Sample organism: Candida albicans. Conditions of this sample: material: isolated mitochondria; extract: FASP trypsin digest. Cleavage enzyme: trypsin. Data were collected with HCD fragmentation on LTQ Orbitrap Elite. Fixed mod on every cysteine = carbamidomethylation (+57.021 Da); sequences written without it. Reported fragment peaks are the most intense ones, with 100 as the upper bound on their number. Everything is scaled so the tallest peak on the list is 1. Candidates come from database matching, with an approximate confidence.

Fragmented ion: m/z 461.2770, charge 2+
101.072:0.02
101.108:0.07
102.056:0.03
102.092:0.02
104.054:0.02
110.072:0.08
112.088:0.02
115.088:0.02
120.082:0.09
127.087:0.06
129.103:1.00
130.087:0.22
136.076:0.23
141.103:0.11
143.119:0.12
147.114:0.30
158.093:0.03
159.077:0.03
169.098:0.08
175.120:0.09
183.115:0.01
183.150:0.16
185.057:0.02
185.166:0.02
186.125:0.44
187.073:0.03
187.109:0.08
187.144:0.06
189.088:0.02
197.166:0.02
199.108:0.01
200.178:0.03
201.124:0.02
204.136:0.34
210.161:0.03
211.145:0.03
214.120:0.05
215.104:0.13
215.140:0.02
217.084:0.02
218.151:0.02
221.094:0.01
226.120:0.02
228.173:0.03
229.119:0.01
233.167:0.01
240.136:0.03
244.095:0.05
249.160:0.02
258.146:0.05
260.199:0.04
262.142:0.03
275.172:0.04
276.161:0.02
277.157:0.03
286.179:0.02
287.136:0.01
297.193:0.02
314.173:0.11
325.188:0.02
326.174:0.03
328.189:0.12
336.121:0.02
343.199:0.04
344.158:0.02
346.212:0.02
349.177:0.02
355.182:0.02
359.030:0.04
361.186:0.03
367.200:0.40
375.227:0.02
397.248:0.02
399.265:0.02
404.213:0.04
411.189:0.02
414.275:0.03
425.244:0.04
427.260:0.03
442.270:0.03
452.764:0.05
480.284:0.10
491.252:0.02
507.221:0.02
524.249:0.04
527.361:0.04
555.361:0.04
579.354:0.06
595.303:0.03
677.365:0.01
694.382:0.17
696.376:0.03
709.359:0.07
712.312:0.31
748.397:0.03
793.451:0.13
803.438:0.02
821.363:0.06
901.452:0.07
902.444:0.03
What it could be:
- KVDVIYGK, 99%
Mods: none | Theoretical neutral mass: 920.5331 Da | Matched intensity: 59% | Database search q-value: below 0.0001 | Neutral mass: 920.539 Da | Residues whose order the peaks leave open: none
Identified fragments: 101.108 -> a1 | 129.103 -> y1-H2O | 130.087 -> y1-NH3 | 136.076 -> Imm-Y | 147.114 -> y1 | 186.125 -> y2-H2O | 187.109 -> y2-NH3 | 200.178 -> a2 | 204.136 -> y2 | 210.161 -> b2-H2O | 211.145 -> b2-NH3 | 228.173 -> b2 | 314.173 -> int. VDV | 325.188 -> b3-H2O | 326.174 -> b3-NH3 | 328.189 -> int. DVI | 343.199 -> b3 | 367.200 -> y3 | 414.275 -> a4 | 425.244 -> b4-NH3 | 427.260 -> int. VDVI | 442.270 -> b4 | 452.764 -> precursor-NH3++ | 480.284 -> y4 | 491.252 -> int. DVIY | 579.354 -> y5 | 694.382 -> y6 | 793.451 -> y7